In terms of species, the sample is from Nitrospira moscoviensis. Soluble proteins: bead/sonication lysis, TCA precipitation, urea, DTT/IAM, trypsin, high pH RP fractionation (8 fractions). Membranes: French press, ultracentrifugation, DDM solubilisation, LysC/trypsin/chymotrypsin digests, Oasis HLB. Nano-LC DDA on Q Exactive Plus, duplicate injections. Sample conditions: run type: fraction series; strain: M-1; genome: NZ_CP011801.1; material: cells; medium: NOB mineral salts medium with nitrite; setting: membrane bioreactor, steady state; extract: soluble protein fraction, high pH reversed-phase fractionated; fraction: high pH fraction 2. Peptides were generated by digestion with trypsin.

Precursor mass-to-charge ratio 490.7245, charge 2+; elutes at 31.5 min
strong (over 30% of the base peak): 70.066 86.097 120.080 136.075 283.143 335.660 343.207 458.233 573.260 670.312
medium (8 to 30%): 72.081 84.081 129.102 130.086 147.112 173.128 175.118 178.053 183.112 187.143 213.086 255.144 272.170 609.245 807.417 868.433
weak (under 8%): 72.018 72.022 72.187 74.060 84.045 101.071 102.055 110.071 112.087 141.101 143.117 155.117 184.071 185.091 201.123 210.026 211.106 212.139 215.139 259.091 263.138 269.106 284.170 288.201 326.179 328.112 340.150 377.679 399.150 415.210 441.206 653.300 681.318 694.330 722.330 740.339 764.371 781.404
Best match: FYPDDAPR
Probability correct: 99%
Alternative assignments: -
Modifications: none | Elemental formula: C45H61N11O14 | Precursor error: -5.6 ppm | Explained intensity: 64% | Cleavages seen: 6 of 7 | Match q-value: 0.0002 | Precursor neutral mass: 979.434 Da | Order not fixed by the main ion series: F1-Y2
Ions assigned: immonium P at 70.066, immonium R-17 at 112.087, immonium F at 120.080, immonium Y at 136.075, y1 at 175.118, internal-PD-28 at 185.091, internal-PD at 213.086, y2-17 at 255.144, y2 at 272.170, a2 at 283.143, y3-17 at 326.179, internal-PDD at 328.112, y6^2 at 335.660, y3 at 343.207, internal-PDDA at 399.150, y4-17 at 441.206, y4 at 458.233, y5 at 573.260, y6 at 670.312